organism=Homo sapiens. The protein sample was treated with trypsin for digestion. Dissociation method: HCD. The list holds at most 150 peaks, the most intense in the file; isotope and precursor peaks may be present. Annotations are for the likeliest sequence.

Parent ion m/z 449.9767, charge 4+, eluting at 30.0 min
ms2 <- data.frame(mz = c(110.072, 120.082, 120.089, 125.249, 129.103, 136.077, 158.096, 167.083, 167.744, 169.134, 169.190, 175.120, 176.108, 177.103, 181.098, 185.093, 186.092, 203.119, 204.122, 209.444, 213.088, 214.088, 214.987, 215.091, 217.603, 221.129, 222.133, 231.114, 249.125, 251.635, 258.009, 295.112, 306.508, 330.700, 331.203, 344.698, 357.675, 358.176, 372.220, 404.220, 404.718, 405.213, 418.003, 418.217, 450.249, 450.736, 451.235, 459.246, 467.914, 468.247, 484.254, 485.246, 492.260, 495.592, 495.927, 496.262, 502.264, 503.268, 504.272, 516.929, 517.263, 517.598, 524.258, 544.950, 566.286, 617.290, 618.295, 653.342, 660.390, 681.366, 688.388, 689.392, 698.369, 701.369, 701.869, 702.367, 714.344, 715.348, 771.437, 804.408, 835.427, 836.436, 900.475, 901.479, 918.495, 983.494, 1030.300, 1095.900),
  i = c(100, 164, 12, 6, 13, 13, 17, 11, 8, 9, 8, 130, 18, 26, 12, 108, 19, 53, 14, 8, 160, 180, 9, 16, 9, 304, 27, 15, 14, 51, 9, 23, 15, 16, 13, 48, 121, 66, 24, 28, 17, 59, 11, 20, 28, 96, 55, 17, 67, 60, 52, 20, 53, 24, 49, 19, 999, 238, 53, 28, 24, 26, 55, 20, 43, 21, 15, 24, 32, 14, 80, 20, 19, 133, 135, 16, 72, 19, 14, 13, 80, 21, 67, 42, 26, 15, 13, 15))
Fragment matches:
immonium H	110.072
immonium F	120.082
y1-17	158.096
y1	175.120
internal PD-28	185.093
internal PD	213.088
a2	221.129
a2 iso1	222.133
b2-18	231.114
b2	249.125
y4^2	251.635
internal FM[Oxidation]	295.112
y6^2	357.675
y6^2 iso1	358.176
y3	405.213
y12^3	467.914
y12^3 iso1	468.247
y4-18	484.254
y4	502.264
y4 iso1	503.268
y4 iso2	504.272
y13^3	516.929
y13^3 iso1	517.263
y13^3 iso2	517.598
y5	617.290
y5 iso1	618.295
internal PPRVTH	688.388
internal PPRVTH iso1	689.392
y12^2	701.369
y12^2 iso1	701.869
y12^2 iso2	702.367
y6	714.344
y6 iso1	715.348
Sequence: TFM[Oxidation]PPRVTHPDPTER (very strong)
Explained intensity: 69%
Cleavages seen: 7 of 14
Protein match: Transmembrane protein 79 (TMEM79, Q9BSE2)
Protein positions: 158-172
Precursor neutral mass: 1795.878 Da